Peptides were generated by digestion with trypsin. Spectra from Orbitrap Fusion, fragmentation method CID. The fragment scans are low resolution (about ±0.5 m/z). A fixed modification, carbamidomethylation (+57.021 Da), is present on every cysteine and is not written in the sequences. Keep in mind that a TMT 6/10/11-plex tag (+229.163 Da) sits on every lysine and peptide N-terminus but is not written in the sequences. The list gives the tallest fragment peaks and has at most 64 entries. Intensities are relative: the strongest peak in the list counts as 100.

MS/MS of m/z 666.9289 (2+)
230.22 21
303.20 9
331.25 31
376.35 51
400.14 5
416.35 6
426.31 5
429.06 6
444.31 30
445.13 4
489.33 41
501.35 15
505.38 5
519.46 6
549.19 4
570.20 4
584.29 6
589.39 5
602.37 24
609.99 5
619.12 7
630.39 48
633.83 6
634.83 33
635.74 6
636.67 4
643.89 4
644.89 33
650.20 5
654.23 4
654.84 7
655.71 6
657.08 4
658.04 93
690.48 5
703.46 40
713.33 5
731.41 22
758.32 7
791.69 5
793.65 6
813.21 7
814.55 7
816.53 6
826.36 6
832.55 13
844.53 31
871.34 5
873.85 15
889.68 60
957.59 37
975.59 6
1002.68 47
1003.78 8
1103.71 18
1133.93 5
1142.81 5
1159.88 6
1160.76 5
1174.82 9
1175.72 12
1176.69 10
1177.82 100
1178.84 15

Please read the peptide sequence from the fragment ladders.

The precursor at m/z 666.9289 with charge 2+ has a neutral mass of 1331.843 Da.

y ladder from the C-terminus, baseline water + proton = 19.018:
y1 376.35: +357.33 = K(+229.16)
y2 489.33: +112.98 = L/I
y3 602.37: +113.04 = L/I
y4 703.46: +101.09 = T
y5 832.55: +129.09 = E
y6 889.68: +57.13 = G
y7 1002.68: +113.00 = L/I
Difference between MH+ and the last y ion: 330.17 = T with the terminal +229.16

b series, read from the N-terminus, beginning at a proton (1.007):
b1 331.25: +330.24 = T with the terminal +229.16
b2 444.31: +113.06 = L/I
b3 501.35: +57.04 = G
b4 630.39: +129.04 = E
b5 731.41: +101.02 = T
b6 844.53: +113.12 = L/I
b7 957.59: +113.06 = L/I
MH+ minus water minus the last b ion: 357.25 = K(+229.16)

Spectrum assigned to TLGETLLK (calc. 1331.843 Da). Note that the steps do not separate L from I.

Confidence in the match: secure
Peaks accounted for: a(1) = 303.20 | b(1) = 331.25 | y(1) = 376.35 | a(2) = 416.35 | b(2)-H2O = 426.31 | b(2) = 444.31 | b(2) 13C = 445.13 | y(2) = 489.33 | b(3) = 501.35 | y(3) = 602.37 | b(4) = 630.39 | precursor-H2O^2 = 658.04 | y(4) = 703.46 | b(5)-H2O = 713.33 | b(5) = 731.41 | y(5)-H2O = 814.55 | a(6) = 816.53 | y(5) = 832.55 | b(6) = 844.53 | y(6) = 889.68 | b(7) = 957.59 | y(7) = 1002.68 | y(7) 13C = 1003.78